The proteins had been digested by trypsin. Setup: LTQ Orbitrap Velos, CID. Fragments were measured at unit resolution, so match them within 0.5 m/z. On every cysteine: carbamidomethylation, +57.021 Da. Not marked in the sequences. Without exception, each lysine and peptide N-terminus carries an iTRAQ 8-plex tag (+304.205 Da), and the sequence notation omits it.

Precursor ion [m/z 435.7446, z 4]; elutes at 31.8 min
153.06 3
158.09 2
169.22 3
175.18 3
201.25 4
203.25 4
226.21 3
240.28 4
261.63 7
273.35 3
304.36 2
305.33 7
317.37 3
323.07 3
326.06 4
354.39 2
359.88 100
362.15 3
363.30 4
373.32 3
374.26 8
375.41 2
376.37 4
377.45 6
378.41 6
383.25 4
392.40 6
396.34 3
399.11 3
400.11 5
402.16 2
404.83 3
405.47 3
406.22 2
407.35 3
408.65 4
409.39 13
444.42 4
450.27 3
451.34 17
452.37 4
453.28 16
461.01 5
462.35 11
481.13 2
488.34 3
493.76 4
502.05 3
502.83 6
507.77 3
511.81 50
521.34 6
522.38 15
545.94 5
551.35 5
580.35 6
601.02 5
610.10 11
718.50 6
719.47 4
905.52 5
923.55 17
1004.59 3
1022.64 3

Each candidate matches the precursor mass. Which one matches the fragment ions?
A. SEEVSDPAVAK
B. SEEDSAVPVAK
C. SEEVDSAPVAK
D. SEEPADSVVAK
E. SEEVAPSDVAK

It is B, SEEDSAVPVAK. Looking at matched b and y ions, we get 9 for A, 15 for B, 11 for C, 8 for D and 10 for E.

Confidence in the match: 0.99
Peak annotations:
y4++	359.88
b7++	511.81
b6	923.55
y1	451.34
b6-H2O++	453.28
y2	522.38
y5++	409.39
b6++	462.35
b9++	610.10
y4	718.50
b1	392.40
b2	521.34
y8++	545.94
y1 13C	452.37
b7	1022.64
y7++	488.34